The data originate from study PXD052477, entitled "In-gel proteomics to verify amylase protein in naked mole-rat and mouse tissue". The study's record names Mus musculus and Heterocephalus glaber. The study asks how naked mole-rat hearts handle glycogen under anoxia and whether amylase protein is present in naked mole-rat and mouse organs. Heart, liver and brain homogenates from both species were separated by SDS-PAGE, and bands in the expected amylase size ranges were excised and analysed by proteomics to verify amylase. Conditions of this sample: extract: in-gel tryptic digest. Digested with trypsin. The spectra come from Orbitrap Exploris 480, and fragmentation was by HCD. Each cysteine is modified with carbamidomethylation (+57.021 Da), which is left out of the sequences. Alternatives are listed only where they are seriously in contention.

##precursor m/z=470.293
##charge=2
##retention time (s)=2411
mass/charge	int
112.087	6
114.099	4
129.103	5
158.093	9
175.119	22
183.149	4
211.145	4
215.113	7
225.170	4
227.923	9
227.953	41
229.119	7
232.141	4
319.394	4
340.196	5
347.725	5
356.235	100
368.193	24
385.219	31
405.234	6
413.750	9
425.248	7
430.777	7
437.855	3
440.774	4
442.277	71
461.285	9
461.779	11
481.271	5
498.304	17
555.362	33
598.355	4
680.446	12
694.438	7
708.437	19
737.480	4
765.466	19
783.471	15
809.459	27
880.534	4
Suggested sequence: LDRIPLGR (0.99)
Theoretical neutral mass: 938.5661 Da
Intensity explained: 81%
Backbone bonds with an ion: 6 of 7
Order taken from the database: P5-L6
Peak assignments:
112.087: immonium R-NH3
158.093: y1-NH3+
175.119: y1+
183.149: int. IP-CO
211.145: int. IP
215.113: y2-NH3+
229.119: b2+
232.141: y2+
347.725: y6-NH3++
356.235: y6++
368.193: b3-NH3+
385.219: b3+
405.234: y7-NH3++
413.750: y7++
425.248: y4-NH3+
442.277: y4+
461.285: precursor-H2O++
461.779: precursor-NH3++
481.271: b4-NH3+
498.304: b4+
555.362: y5+
680.446: a6+
694.438: y6-NH3+
708.437: b6+
765.466: b7+
809.459: y7-NH3+